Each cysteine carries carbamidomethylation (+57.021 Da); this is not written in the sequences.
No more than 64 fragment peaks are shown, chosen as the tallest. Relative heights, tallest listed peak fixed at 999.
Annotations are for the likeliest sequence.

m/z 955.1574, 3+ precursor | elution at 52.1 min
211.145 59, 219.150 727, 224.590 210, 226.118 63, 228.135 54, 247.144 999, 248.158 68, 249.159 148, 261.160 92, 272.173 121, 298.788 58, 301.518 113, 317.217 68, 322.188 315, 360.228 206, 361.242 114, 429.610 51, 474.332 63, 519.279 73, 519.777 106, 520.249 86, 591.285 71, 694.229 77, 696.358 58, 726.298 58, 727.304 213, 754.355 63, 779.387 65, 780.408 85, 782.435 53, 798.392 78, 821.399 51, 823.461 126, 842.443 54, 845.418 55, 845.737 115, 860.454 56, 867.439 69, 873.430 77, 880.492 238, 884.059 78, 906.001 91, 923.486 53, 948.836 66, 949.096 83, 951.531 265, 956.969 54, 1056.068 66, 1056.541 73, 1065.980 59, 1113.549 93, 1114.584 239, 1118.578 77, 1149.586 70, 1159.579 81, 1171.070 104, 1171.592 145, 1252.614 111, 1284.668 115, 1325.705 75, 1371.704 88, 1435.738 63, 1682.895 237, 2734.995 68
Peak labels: {"y2 +TK": 248.158, "y3 +I": 361.242, "y4 +I": 474.332, "y7 +PHD": 823.461, "y8 +G": 880.492, "y9 +A": 951.531, "y10 +Y": 1114.584, "y13 +SGL": 1371.704, "y16 +PLT": 1682.895, "y17^2 +K": 906.001, "y20^2 +GQD": 1056.068, "y22^2 +DD": 1171.070, "y23^2 +Y": 1252.614, "b2 +VF": 247.144, "b3 +L": 360.228, "b10^2": 591.285, "b12^2 +PL": 696.358, "b17^2": 956.969, "a2": 219.150, "internal-PL": 211.145, "internal-AGP": 226.118, "internal-FL": 261.160}
Possible identities:
1. VFLYDDGQDKPLTSGLYAGPHDIITK	99%
Elemental formula: C131H199N31O41
Calculated monoisotopic mass: 2862.4440 Da
Error: +2.2 ppm
Bonds covered: 15 of 25
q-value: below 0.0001
Neutral mass: 2862.450 Da
Order taken from the database: V1-F2, G7-D9, P11-L12, S14-L16, P20-D22, T25-K26

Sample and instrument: The sample material stems from Streptomyces peucetius subsp. caesius. The sample was digested using trypsin. MS/MS on Q Exactive HF, fragmentation by HCD.